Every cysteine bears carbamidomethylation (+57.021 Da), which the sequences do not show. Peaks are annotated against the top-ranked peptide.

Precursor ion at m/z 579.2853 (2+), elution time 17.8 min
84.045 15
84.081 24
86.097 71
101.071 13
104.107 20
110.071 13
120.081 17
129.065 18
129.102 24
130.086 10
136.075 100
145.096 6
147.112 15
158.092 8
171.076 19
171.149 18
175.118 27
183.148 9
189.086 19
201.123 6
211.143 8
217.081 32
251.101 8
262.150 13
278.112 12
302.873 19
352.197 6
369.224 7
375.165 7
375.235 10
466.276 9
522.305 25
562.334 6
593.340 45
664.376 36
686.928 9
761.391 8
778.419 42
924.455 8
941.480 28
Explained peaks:
86.097,immonium L/I
120.081,immonium F
136.075,immonium Y
158.092,y1-NH3
175.118,y1
189.086,a2
201.123,int. IS
217.081,b2
262.150,y2
278.112,int. YN
375.235,y3
522.305,y4
593.340,y5
664.376,y6
761.391,y7-NH3
778.419,y7
924.455,y8-NH3
941.480,y8
Putative peptide: TDYNAAFISR [99%]
Mods: none; Elemental formula: C51H76N14O17; Calculated mass: 1156.5513 Da; Error: +4.1 ppm; Share of listed intensity explained: 64%; Bond coverage: 8 of 9; Measured neutral mass: 1156.556 Da; Termini: one end was not made by the enzyme; Residues whose order the peaks leave open: T1-D2

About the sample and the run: The sample was prepared from Mus musculus. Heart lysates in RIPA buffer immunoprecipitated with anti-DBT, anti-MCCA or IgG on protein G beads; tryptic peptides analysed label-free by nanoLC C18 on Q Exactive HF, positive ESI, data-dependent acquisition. Experimental condition: genotype: wild type; treatment: IgG control pull-down. Cleavage enzyme: trypsin. For these spectra the fragmentation method was HCD.